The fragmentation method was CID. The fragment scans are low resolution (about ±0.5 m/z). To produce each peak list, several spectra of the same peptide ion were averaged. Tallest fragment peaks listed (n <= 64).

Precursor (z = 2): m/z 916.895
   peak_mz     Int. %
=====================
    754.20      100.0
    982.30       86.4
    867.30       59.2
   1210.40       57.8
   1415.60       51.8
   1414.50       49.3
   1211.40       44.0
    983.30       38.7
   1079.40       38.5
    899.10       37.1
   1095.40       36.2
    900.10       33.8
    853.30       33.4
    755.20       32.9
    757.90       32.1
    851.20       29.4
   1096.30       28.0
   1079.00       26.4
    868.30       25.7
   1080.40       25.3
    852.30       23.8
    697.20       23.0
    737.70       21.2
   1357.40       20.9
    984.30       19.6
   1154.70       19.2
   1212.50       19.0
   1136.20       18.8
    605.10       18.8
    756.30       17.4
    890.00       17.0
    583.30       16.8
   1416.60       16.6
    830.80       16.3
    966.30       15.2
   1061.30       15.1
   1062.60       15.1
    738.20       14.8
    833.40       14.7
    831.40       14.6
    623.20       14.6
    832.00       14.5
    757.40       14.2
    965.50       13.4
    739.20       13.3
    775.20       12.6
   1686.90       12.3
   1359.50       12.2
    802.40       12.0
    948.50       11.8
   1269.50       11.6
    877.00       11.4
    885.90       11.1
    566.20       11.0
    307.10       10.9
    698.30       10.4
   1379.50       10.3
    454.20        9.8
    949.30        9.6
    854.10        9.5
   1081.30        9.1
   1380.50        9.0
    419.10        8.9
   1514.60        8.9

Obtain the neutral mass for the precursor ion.
Taking the proton mass 1.00728 off the m/z and then multiplying by 2 gives 1831.775 Da.

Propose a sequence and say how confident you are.
  GDFVGFDIDLGNEM(+15.99)C(+57.02)K: 99%

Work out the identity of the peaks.
307.10 y2+, 419.10 b4+, 454.20 y3+, 566.20 y4-NH3+, 605.10 b6-H2O+, 623.20 b6+, 697.20 y5+, 698.30 y5+ 13C, 738.20 b7+, 754.20 y6+, 755.20 y6+ 13C, 830.80 y14++, 851.20 b8+, 867.30 y7+, 868.30 y7+ 13C, 966.30 b9+, 982.30 y8+, 983.30 y8+ 13C, 1079.40 b10+, 1080.40 b10+ 13C, 1095.40 y9+, 1096.30 y9+ 13C, 1210.40 y10+, 1211.40 y10+ 13C, 1357.40 y11+, 1379.50 b13+, 1380.50 b13+ 13C, 1414.50 y12+, 1415.60 y12+ 13C

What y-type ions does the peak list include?
y2, y3, y5, y6, y7, y8, y9, y10, y11, y12 and y14.

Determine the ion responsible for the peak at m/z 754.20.
m/z 754.20 = y6+; the last 6 residues (GNEMCK), charge 1+.

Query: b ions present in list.
b4, b6, b7, b8, b9, b10 and b13.